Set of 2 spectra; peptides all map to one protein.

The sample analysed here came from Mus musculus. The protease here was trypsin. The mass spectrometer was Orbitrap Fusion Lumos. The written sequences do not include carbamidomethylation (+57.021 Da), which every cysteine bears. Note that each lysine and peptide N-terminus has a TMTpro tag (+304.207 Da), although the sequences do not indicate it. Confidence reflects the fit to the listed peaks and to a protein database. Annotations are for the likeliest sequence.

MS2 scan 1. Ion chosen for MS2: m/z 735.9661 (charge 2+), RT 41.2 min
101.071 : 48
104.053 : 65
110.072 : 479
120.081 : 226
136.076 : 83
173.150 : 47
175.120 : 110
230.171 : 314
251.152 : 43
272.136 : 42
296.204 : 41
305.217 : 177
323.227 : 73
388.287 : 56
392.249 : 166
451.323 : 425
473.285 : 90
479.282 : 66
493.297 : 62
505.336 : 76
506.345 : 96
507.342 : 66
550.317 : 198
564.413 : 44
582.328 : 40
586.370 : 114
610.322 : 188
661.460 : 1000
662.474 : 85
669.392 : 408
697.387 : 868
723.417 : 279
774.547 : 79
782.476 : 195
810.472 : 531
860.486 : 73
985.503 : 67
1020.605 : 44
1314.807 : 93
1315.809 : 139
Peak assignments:
- 451.323: y1
- 661.460: y3
- 774.547: y4
- 392.249: b1
- 493.297: b2
- 550.317: b3
- 697.387: b4
- 810.472: b5
- 1020.605: b7
- 669.392: a4
- 782.476: a5
- 120.081: F immonium
- 305.217: tag ion
Match: STGFIPIK 99%
Likely interfering peptide: SSMLFDTMQHHLALNR (3+, m/z 735.72): y1 175.120, y4 473.285, b2 479.282, y5 586.370, b3 610.322, y7 860.486, b6 985.503

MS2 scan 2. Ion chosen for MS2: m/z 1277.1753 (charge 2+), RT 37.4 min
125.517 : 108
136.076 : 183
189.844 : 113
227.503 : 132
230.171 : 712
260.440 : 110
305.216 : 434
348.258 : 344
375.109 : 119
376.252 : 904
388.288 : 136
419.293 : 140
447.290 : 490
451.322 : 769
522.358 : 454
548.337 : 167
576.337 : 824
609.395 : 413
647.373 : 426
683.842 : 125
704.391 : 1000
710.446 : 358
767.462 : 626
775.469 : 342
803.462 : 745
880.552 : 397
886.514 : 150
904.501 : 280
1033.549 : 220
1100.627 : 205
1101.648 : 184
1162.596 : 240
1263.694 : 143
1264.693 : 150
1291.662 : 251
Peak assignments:
- 451.322: y1
- 522.358: y2
- 609.395: y3
- 710.446: y4
- 767.462: y5
- 880.552: y6
- 1100.627: y8
- 1263.694: y9
- 376.252: b1
- 447.290: b2
- 576.337: b3
- 647.373: b4
- 704.391: b5
- 803.462: b6
- 904.501: b7
- 1033.549: b8
- 1162.596: b9
- 348.258: a1
- 419.293: a2
- 548.337: a3
- 775.469: a6
- 136.076: Y immonium
- 305.216: tag ion
- 1264.693: y9 isotope
Match: AAEAGVTEEQYGYLGTSAK 99%

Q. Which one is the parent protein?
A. Microtubule-associated protein 1B (Map1b, P14873).